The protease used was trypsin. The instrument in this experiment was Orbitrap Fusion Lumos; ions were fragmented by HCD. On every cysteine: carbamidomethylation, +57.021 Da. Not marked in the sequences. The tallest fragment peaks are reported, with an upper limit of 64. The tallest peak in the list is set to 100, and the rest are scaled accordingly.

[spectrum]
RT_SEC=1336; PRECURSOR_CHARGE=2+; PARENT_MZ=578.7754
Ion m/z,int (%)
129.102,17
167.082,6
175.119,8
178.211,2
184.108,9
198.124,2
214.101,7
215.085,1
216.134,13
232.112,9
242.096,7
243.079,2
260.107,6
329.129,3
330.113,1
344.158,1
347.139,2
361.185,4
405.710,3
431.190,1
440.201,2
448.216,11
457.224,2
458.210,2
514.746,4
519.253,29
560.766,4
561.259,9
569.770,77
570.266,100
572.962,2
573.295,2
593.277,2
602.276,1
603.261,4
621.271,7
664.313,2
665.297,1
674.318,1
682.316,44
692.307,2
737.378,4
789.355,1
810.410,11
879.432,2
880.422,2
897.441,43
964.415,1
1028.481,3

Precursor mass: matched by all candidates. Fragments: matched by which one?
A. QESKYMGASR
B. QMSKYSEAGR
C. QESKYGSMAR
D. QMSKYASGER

D. Count the b and y ions that match: 3 for A, 10 for B, 3 for C and 12 for D.

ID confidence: very strong, 99%
Ions assigned:
- 175.119: y1
- 361.185: y3
- 448.216: y4
- 519.253: y5
- 682.316: y6
- 810.410: y7
- 405.710: y7^2
- 897.441: y8
- 1028.481: y9
- 514.746: y9^2
- 260.107: b2
- 347.139: b3
- 344.158: y3-NH3
- 431.190: y4-NH3
- 879.432: y8-H2O
- 880.422: y8-NH3
- 242.096: b2-H2O
- 243.079: b2-NH3
- 329.129: b3-H2O
- 330.113: b3-NH3
- 457.224: b4-H2O
- 458.210: b4-NH3
- 621.271: b5-NH3
- 692.307: b6-NH3
- 964.415: b9-H2O
- 232.112: a2
- 569.770: prec-H2O^2
- 570.266: prec-NH3^2
- 198.124: SK-H2O internal
- 216.134: SK internal